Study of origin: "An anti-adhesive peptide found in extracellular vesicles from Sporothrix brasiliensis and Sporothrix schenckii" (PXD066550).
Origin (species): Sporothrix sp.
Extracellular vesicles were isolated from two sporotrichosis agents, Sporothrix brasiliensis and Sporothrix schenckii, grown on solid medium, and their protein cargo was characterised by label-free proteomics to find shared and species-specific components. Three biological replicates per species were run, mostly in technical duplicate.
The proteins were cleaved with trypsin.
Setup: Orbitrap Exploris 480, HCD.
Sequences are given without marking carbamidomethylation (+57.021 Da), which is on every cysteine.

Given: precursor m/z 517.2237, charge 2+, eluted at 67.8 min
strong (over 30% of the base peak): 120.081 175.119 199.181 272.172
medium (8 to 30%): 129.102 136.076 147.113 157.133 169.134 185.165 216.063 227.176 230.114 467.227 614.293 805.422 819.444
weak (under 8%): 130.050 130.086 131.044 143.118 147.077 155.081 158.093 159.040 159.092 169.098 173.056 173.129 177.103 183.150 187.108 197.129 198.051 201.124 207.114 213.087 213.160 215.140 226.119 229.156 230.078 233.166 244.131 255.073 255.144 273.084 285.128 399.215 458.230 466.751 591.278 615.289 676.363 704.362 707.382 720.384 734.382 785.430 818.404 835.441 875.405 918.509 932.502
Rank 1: [Carbamyl]-DGGFFYER 80%
Measured neutral mass: 1032.433 Da
Explained peaks:
120.081	imm. F
131.044	a1
136.076	imm. Y
158.093	y1-NH3
159.040	b1
175.119	y1
198.051	b2-H2O
216.063	b2
255.073	b3-H2O
273.084	b3
467.227	y3
614.293	y4
875.405	y7